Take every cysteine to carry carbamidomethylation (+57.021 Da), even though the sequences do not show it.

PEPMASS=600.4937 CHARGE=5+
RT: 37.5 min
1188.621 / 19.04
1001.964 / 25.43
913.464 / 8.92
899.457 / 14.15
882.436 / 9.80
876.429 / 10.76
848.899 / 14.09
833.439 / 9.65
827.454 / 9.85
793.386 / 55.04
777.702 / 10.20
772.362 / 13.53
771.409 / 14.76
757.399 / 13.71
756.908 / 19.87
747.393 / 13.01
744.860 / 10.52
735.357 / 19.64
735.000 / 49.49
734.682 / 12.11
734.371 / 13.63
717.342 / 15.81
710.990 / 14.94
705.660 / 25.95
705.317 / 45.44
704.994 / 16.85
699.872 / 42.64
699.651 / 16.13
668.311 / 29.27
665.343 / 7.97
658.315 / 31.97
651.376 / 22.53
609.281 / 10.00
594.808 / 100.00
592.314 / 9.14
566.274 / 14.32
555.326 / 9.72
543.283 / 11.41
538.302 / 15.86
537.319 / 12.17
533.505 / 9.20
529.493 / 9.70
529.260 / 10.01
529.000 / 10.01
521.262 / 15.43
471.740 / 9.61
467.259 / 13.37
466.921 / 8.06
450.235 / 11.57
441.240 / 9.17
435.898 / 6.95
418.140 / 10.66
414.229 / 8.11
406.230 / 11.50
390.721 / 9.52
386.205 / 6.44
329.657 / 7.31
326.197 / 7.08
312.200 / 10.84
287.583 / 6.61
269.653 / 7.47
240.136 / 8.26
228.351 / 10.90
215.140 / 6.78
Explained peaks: 240.136 = b2-NH3, 269.653 = b5-NH3²⁺, 326.197 = b6-NH3²⁺, 329.657 = y6²⁺, 386.205 = y7²⁺, 390.721 = b7-NH3²⁺, 406.230 = y4, 418.140 = internal CQE, 450.235 = y8²⁺, 521.262 = y5, 529.260 = y14³⁺, 537.319 = b5-H2O, 538.302 = b5-NH3, 543.283 = y10²⁺, 555.326 = b5, 651.376 = b6-NH3, 658.315 = y6, 668.311 = y17³⁺, 710.990 = y18³⁺, 734.682 = y19³⁺, 744.860 = y13²⁺, 771.409 = y7, 793.386 = y14²⁺, 848.899 = y15-H2O²⁺, 882.436 = y8-NH3, 899.457 = y8, 1001.964 = y17²⁺
Peptide call: QKVAQLEAQCQEPCKDSVQIHDTTGK (90%)
Calculated monoisotopic mass: 2997.4284 Da
Explained intensity: 39%
Protein: Fibrinogen gamma chain (Fgg, Q8VCM7)
Position in protein: 151-176

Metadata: Sample from Mus musculus. Sample details: material: platelet lysate; extract: HILIC glycopeptide enrichment of tryptic peptides. The proteins underwent trypsin digestion. How were the spectra acquired? On Orbitrap Exploris 480, using HCD.